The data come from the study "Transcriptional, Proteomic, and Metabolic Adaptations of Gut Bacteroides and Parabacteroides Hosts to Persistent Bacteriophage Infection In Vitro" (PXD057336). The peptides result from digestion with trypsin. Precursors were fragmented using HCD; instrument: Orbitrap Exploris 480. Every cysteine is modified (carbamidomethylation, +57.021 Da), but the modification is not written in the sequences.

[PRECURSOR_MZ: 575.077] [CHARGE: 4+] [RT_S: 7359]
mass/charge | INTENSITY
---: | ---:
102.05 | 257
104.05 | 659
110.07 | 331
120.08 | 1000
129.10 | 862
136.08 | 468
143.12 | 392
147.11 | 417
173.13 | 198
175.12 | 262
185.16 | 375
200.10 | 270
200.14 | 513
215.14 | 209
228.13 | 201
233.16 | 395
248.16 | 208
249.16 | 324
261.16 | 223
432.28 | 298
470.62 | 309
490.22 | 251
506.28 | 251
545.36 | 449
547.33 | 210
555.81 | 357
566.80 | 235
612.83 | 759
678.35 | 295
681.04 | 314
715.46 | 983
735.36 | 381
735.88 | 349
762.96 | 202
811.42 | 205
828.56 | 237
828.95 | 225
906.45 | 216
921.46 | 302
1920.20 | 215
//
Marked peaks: immonium E (102.05), immonium M (104.05), y1-H2O (129.10), y1 (147.11), b2 (200.14), LT internal (215.14), NL internal (228.13), y2 (248.16), y4 (432.28), b10²⁺ (506.28), y5 (545.36), b11²⁺ (555.81), b12²⁺ (612.83), b13²⁺ (678.35), y7 (715.46), b14²⁺ (735.36), b16-H2O²⁺ (811.42), y8 (828.56)
Proposed sequence: KAASIKDAPEVNMNLGLIALTK
Confidence: 99%
Other candidates: -
Mods: none; Theoretical neutral mass: 2296.2825 Da; Explained intensity: 52%; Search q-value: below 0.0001